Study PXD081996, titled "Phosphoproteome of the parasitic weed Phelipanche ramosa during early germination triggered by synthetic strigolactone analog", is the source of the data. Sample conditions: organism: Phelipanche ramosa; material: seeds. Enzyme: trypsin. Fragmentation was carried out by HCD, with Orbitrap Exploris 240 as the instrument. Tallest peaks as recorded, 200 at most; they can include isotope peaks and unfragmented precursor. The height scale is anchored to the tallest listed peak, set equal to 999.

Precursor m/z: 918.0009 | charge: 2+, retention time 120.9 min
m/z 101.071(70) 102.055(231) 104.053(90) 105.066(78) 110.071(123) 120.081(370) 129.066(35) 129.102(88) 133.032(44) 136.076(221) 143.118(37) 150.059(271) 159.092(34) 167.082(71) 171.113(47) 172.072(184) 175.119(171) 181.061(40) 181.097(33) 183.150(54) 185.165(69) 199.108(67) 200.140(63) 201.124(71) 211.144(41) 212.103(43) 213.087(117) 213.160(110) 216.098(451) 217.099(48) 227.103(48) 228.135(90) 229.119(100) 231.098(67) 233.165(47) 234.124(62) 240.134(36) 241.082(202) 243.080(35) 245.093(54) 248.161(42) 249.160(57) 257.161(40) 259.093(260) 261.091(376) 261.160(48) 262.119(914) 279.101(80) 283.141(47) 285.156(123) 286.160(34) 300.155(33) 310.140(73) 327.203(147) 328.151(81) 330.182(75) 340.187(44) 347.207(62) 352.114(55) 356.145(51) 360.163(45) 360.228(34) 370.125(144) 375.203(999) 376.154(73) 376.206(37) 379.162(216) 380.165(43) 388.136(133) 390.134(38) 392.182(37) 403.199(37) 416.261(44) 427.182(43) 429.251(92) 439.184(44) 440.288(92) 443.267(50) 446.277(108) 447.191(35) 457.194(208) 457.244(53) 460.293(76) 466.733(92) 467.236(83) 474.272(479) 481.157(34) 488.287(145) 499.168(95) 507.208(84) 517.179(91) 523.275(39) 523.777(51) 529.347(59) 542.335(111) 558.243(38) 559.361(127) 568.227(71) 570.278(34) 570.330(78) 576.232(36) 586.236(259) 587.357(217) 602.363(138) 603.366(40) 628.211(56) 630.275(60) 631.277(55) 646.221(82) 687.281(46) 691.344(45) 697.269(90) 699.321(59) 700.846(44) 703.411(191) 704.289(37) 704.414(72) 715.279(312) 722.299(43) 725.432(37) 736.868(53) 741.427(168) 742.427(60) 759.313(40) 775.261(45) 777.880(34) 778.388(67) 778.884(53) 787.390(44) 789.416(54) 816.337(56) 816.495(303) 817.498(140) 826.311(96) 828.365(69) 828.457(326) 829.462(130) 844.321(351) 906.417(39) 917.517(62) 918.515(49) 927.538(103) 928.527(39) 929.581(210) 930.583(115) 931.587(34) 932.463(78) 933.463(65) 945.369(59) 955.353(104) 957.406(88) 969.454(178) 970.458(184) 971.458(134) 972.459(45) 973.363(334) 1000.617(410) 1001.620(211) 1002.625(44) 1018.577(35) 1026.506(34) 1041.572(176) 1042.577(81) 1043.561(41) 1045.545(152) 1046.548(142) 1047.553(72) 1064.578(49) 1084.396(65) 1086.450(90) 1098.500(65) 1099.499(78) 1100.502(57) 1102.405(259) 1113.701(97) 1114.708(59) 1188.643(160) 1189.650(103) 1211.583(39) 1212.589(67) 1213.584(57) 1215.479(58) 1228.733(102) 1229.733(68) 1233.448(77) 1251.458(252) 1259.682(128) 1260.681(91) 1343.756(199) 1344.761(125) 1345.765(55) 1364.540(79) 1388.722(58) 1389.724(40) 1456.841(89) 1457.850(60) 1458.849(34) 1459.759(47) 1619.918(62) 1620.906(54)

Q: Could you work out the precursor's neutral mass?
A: Multiplying (m/z − 1.00728) by 2 gives a neutral mass of 1833.987 Da.

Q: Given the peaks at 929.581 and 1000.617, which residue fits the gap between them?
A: Spacing 71.036 -> alanine (A), residue mass 71.037.

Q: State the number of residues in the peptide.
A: Residue count: 17.

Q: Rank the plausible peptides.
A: SQYLDDIAILTGGTVIR - high

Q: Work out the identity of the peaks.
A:
m/z 101.071: Q immonium
m/z 136.076: Y immonium
m/z 175.119: y(1)+
m/z 216.098: b(2)+
m/z 217.099: b(2)+ iso1
m/z 379.162: b(3)+
m/z 380.165: b(3)+ iso1
m/z 602.363: y(6)+
m/z 603.366: y(6)+ iso1
m/z 703.411: y(7)+
m/z 704.289: b(6)-H2O+
m/z 704.414: y(7)+ iso1
m/z 722.299: b(6)+
m/z 816.495: y(8)+
m/z 817.498: y(8)+ iso1
m/z 906.417: b(8)+
m/z 929.581: y(9)+
m/z 930.583: y(9)+ iso1
m/z 931.587: y(9)+ iso2
m/z 1000.617: y(10)+
m/z 1001.620: y(10)+ iso1
m/z 1002.625: y(10)+ iso2
m/z 1113.701: y(11)+
m/z 1114.708: y(11)+ iso1
m/z 1228.733: y(12)+
m/z 1229.733: y(12)+ iso1
m/z 1343.756: y(13)+
m/z 1344.761: y(13)+ iso1
m/z 1345.765: y(13)+ iso2
m/z 1456.841: y(14)+
m/z 1457.850: y(14)+ iso1
m/z 1458.849: y(14)+ iso2
m/z 1619.918: y(15)+

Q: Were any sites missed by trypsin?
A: There are none.

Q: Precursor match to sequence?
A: The expected m/z is 917.9991, making the error +2.0 ppm.

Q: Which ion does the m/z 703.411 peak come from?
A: m/z 703.411: y(7)+, the last 7 residues (TGGTVIR), charge 1+.